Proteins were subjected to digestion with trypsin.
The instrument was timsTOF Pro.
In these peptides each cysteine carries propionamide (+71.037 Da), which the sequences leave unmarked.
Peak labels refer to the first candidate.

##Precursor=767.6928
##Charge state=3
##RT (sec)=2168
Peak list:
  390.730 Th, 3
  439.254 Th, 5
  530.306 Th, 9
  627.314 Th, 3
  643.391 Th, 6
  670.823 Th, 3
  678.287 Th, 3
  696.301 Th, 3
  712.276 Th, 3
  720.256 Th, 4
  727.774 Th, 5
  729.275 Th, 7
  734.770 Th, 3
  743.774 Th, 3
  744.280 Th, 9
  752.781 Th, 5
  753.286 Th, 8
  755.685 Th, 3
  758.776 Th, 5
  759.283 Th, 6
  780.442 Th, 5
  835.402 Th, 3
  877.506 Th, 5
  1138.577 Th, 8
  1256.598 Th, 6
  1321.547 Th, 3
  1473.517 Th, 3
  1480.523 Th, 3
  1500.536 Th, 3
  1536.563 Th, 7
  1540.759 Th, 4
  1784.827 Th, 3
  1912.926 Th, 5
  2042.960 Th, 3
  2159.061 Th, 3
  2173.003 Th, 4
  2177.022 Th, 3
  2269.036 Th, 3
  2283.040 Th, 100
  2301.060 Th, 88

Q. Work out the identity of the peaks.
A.
y5	530.306
y6	643.391
y7	780.442
y7++	390.730
y8	877.506
y8++	439.254
y10	1138.577
y11++	627.314
y12++	670.823
y14	1540.759
y15++	835.402
y16	1784.827
y17	1912.926
y19	2173.003
b6-NH3	744.280
parent	2301.060

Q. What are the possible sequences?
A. QMEKDETVSDCSPHIANIGR (0.99)